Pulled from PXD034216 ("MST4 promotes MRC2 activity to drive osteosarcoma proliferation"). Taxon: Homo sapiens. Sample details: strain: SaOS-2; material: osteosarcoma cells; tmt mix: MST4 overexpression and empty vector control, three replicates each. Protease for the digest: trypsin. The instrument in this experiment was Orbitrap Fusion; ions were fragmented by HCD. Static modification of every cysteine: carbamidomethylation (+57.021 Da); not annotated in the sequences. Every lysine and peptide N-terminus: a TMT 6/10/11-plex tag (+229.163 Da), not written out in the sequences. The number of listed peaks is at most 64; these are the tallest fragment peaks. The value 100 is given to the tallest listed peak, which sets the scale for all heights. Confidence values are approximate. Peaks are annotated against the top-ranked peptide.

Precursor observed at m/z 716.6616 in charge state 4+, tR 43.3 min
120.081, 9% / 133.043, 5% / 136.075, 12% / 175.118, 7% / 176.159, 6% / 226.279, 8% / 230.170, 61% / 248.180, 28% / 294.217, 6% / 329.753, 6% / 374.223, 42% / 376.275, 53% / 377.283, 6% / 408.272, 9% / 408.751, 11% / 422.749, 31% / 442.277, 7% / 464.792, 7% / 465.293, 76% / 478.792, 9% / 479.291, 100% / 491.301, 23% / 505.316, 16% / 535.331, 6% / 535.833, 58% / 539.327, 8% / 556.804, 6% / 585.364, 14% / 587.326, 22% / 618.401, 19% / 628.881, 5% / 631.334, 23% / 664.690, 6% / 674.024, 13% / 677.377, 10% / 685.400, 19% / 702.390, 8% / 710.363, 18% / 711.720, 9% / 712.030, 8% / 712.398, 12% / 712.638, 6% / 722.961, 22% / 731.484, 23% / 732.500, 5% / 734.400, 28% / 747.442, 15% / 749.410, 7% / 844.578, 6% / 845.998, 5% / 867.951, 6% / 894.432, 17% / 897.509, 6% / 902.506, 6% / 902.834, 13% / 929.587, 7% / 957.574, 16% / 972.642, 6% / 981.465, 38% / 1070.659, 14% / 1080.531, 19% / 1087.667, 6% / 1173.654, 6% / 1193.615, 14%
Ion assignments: 376.275 y1 | 505.316 y2 | 618.401 y3 | 731.484 y4 | 844.578 y5 | 1087.667 y7 | 722.961 y8 2+ | 845.998 y10 2+ | 294.217 b1 2+ | 408.272 b3 2+ | 929.587 b4 | 465.293 b4 2+ | 1173.654 b6 | 587.326 b6 2+ | 710.363 b8 2+ | 631.334 b10 3+ | 674.024 b11 3+ | 711.720 b12 3+ | 749.410 b13 3+ | 535.331 y7-H2O 2+ | 712.398 parent-NH3 4+ | 230.170 cleaved tag
Best hit: KVENEDMN(deam)KDQILLEK (firm)
Mods: deamidation on N8
Molecular formula: C114[13C]16H219N25[15N]4O39S
Calculated monoisotopic mass: 2862.6184 Da
Precursor mass error: -0.4 ppm
Share of listed intensity explained: 39%
Bonds covered: 12 of 15
From protein: Septin-2 (SEPTIN2, Q15019)
Taxon: Homo sapiens
Neutral mass: 2862.617 Da